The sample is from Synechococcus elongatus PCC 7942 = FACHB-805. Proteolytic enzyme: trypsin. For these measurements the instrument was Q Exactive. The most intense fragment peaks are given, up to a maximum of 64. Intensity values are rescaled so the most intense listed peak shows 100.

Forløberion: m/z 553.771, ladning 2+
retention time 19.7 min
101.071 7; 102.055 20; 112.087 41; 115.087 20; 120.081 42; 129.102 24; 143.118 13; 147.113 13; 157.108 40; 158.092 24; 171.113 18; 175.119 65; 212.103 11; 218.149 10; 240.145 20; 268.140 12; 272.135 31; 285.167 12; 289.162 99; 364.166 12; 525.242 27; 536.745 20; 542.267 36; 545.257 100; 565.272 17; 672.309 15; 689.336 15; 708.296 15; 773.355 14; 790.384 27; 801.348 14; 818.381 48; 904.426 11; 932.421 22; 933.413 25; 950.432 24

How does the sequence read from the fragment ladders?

Precursor m/z 553.771 at 2+ works out to 1105.527 Da neutral mass.

y ladder, starting at 19.018 for water plus a proton, read from the C-terminus:
y1 175.119: +156.101 = R
y2 289.162: +114.043 = N
y4 565.272: +276.110 = a gap that could be E + F
y? 950.432: +385.160 = a gap, left open
Last y ion to whole peptide (MH+): 156.10 = R

b series, read from the N-terminus, starting from a proton (1.007):
b2 285.167: +284.160 = a gap that could be Q + R
b4 542.267: +257.100 = a gap that could be A + W, or C(+57.02) + P, or E + Q
b5 689.336: +147.069 = F
b6 818.381: +129.045 = E
b7 932.421: +114.040 = N
Whole peptide (MH+, less water) minus the last b ion: 156.10 = R

The complement of y 950.432 lies 128.06 from b 285.167: Q

Combined: RQ{257.100}FENR. These steps give only the mass of each gap.

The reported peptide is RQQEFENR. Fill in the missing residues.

257.100 = QE (calculated 257.101)
Its calculated mass is 1105.526 Da, and the precursor gives 1105.527.

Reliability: very strong
Fragment matches: [(101.07, "Q immonium"), (102.06, "E immonium"), (112.09, "R-17 immonium"), (120.08, "F immonium"), (157.11, "y1-18"), (158.09, "y1-17"), (175.12, "y1"), (268.14, "b2-17"), (272.14, "y2-17"), (285.17, "b2"), (289.16, "y2"), (525.24, "b4-17"), (542.27, "b4"), (545.26, "parent-17(2+)"), (565.27, "y4"), (672.31, "b5-17"), (689.34, "b5"), (790.38, "a6"), (801.35, "b6-17"), (818.38, "b6"), (904.43, "a7"), (932.42, "b7"), (933.41, "y7-17"), (950.43, "y7")]